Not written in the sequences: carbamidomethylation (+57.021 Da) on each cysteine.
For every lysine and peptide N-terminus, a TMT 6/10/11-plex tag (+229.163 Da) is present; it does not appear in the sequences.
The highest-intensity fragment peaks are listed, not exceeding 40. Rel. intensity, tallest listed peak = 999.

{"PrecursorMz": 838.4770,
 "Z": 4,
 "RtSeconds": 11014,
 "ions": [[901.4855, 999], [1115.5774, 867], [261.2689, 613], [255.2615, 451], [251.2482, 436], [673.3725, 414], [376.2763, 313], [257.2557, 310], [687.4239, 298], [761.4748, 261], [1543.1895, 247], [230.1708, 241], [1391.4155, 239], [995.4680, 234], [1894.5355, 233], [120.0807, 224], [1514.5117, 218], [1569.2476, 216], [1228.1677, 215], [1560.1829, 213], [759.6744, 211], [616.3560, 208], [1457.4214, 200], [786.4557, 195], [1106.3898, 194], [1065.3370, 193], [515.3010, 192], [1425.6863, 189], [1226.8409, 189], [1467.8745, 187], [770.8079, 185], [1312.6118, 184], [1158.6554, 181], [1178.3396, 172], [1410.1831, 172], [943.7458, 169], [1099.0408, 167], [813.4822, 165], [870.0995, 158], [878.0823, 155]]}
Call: GDITGLDVDVIVNAANKDLAHSGGLAK (fairly confident, 90%)
Chemical formula: C138[13C]12H251N36[15N]3O46 | Calculated monoisotopic mass: 3349.8814 Da | Intensity explained: 34% | Bonds covered: 8 of 26 | Species: Mytilus galloprovincialis | Measured neutral mass: 3349.879 Da
Ions assigned: 230.17 tag ion, 376.28 y1, 515.30 b3, 616.36 b4, 673.37 b5, 761.47 y6, 786.46 b6, 901.49 b7, 1115.58 b9

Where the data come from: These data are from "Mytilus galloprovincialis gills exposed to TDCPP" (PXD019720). The sample was prepared from Mytilus galloprovincialis. Sample details: run type: fraction series; material: gills; mixed conditions: control, solvent control (acetone) and TDCPP 10 µg/L at 7 and 28 days; extract: high pH reversed-phase peptide fraction; fraction: fraction 6. Enzymatic digestion was performed using trypsin. For these measurements the instrument was LTQ Orbitrap Elite.